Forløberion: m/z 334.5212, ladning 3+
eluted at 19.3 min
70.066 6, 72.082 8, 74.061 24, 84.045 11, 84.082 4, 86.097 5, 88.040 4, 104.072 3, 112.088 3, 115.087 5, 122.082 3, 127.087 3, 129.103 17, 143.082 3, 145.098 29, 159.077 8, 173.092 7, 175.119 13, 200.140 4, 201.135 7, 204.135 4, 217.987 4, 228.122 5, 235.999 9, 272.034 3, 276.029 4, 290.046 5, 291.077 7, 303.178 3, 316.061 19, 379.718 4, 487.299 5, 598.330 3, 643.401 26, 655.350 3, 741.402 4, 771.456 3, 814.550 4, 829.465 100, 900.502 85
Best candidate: TAADRAIQR
Match confidence: 0.99
Elemental formula: C40H72N16O14
Error: +0.4 ppm
Matched intensity: 71%
Backbone bonds with an ion: 7 of 8
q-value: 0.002
From protein: Ubiquitin carboxyl-terminal hydrolase 30 (USP30, Q70CQ3)
Protein's organism: Homo sapiens
Measured neutral mass: 1000.542 Da
Explained peaks: 175.119 -> y1, 303.178 -> y2, 487.299 -> y4, 643.401 -> y5, 379.718 -> y6 2+, 829.465 -> y7, 900.502 -> y8, 173.092 -> b2, 741.402 -> y6-NH3, 74.061 -> a1, 145.098 -> a2, 115.087 -> internal AA-CO, 143.082 -> internal AA, 84.045 -> imm Q-NH3, 86.097 -> imm L/I, 88.040 -> imm D, 112.088 -> imm R-NH3

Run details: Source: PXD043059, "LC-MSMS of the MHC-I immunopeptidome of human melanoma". The sample under study is from Homo sapiens. The sample: extract: MHC class I immunoprecipitated peptides. The peptides went into the measurement without being digested by a protease. Instrument: orbitrap.